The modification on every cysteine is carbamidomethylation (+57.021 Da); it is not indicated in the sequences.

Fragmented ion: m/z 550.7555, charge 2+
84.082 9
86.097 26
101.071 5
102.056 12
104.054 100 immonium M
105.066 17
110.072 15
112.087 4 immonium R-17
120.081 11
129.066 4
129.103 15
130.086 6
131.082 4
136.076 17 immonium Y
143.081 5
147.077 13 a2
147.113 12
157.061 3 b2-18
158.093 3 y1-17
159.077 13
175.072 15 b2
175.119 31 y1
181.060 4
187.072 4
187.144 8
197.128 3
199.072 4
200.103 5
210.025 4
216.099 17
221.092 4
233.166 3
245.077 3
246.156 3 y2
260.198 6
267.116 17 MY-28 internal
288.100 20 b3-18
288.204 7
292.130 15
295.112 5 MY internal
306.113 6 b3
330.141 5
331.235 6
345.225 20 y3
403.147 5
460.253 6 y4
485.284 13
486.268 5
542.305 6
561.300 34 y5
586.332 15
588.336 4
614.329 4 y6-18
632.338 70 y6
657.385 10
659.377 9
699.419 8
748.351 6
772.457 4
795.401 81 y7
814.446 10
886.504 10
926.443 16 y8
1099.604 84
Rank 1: SSMYATDVAR, secure, 99%
Modifications: none | Precursor mass error: -0.3 ppm | Protein match: Multifunctional 2-oxoglutarate metabolism enzyme (kgd, A0ABY3YYC2) | Location: 749-758 | Species: Streptomyces rimosus | Neutral mass: 1099.496 Da

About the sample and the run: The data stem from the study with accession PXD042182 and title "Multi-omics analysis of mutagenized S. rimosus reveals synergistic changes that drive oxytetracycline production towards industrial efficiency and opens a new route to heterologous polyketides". The sample was taken from Streptomyces rimosus subsp. rimosus. Enzyme used for proteolysis: trypsin. What were the spectra measured on? Q Exactive HF. The peak lists were processed by MaxQuant, which moves fragments of known charge to their 1+ m/z.